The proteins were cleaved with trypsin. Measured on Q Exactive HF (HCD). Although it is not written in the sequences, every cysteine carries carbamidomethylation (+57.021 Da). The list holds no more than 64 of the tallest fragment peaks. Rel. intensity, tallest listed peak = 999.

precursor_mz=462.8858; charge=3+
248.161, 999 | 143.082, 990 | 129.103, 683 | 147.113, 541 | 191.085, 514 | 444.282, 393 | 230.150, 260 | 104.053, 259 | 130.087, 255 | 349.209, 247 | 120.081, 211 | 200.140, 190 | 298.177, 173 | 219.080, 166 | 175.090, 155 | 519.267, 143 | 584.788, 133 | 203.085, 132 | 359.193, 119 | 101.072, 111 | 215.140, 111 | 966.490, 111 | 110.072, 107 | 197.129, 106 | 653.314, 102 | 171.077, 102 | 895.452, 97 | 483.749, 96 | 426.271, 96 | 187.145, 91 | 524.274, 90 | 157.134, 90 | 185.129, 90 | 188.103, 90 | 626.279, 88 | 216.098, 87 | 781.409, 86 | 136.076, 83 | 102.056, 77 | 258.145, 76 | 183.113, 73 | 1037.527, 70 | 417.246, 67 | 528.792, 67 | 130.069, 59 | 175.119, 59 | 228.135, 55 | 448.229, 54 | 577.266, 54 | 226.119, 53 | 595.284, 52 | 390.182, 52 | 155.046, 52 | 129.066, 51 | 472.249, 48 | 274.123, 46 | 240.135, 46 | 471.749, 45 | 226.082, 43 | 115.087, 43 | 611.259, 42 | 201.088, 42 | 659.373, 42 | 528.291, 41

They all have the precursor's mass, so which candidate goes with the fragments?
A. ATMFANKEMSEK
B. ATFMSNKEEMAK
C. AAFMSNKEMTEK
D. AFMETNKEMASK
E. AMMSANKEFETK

Result: E, AMMSANKEFETK.

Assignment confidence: almost certain, 99%
Matched peaks: 248.16 y2+, 129.10 y1-H2O+, 147.11 y1+, 230.15 y2-H2O+, 104.05 immonium M, 130.09 y1-NH3+, 120.08 immonium F, 175.09 a2+, 203.09 b2+, 359.19 y3-H2O+, 966.49 y8+, 653.31 y5+, 895.45 y7+, 483.75 y8++, 524.27 y4+, 781.41 y6+, 102.06 immonium E, 448.23 y7++